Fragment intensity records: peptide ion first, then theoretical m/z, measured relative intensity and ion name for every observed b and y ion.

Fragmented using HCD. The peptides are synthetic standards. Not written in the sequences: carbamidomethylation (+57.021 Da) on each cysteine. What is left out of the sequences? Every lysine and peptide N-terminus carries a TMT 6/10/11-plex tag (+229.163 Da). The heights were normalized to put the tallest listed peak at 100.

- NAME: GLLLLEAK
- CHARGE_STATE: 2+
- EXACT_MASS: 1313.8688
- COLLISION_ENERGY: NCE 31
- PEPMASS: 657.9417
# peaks
(287.1917,36) b_1
(376.2757,100) y_1
(400.2757,58) b_2
(447.3128,80) y_2
(513.3598,80) b_3
(576.3555,62) y_3
(626.4438,74) b_4
(689.4395,95) y_4
(739.5280,51) b_5
(802.5236,63) y_5
(868.5705,63) b_6
(915.6076,42) y_6
(939.6076,34) b_7

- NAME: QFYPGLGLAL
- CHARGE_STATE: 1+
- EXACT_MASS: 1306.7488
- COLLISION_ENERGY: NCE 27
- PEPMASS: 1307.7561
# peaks
(358.2288,20) b_1
(505.2972,32) b_2
(640.4028,56) y_7
(668.3605,100) b_3
(765.4133,3) b_4
(803.4662,7) y_8
(822.4348,7) b_5
(935.5188,18) b_6
(992.5403,9) b_7
(1105.6244,8) b_8
(1176.6615,6) b_9

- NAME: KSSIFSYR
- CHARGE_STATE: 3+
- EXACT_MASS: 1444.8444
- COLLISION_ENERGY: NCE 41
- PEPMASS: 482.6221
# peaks
(175.1190,100) y_1
(294.2177,7) b_1^2
(337.7337,9) b_2^2
(338.1823,9) y_2
(381.2497,71) b_3^2
(425.2143,16) y_3
(437.7917,68) b_4^2
(511.3260,49) b_5^2
(554.8420,23) b_6^2
(572.2827,21) y_4
(587.4281,3) b_1
(685.3668,7) y_5
(761.4922,7) b_3
(772.3988,11) y_6
(859.4308,30) y_7
(874.5762,5) b_4

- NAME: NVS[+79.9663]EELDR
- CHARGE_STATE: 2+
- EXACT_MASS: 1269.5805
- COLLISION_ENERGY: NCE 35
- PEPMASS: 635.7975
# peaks
(175.1190,100) y_1
(290.1459,5) y_2
(344.2131,20) b_1
(403.2299,22) y_3
(443.2816,14) b_2
(532.2725,15) y_4
(661.3151,8) y_5
(868.3651,6) b_5
(981.4492,2) b_6
(1096.4761,3) b_7

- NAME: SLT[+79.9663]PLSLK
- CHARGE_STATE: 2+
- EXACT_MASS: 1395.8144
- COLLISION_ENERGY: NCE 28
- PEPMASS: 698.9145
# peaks
(317.2022,5) b_1
(376.2757,13) y_1
(430.2863,9) b_2
(489.3598,7) y_2
(576.3918,8) y_3
(611.3003,13) b_3
(786.5287,100) y_5
(821.4371,2) b_5
(1021.5532,1) b_7

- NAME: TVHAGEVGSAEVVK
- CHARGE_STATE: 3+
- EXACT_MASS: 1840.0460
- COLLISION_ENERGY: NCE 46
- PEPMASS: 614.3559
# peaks
(284.1762,99) b_3^2
(319.6948,31) b_4^2
(331.2179,31) b_1
(348.2055,52) b_5^2
(376.2757,50) y_1
(412.7268,54) b_6^2
(430.2863,100) b_2
(462.2610,6) b_7^2
(475.3441,41) y_2
(490.7718,6) b_8^2
(534.2878,1) b_9^2
(567.3452,38) b_3
(574.4125,17) y_3
(638.3823,10) b_4
(695.4038,9) b_5
(703.4551,8) y_4
(774.4922,3) y_5
(824.4464,10) b_6
(861.5243,2) y_6
(918.5458,3) y_7
(923.5148,1) b_7

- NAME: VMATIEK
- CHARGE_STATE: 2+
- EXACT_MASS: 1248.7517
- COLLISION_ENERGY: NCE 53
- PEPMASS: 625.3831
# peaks
(329.2386,100) b_1
(376.2757,27) y_1
(460.2791,63) b_2
(505.3183,17) y_2
(531.3162,39) b_3
(618.4024,6) y_3
(632.3639,14) b_4
(719.4501,3) y_4

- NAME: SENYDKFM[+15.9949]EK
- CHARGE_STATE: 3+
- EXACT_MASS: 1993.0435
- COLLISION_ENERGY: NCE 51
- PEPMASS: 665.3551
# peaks
(317.2022,65) b_1
(376.2757,50) y_1
(446.2448,66) b_2
(505.3183,27) y_2
(560.2878,68) b_3
(598.3216,6) b_6^2
(723.3511,20) b_4
(838.3781,100) b_5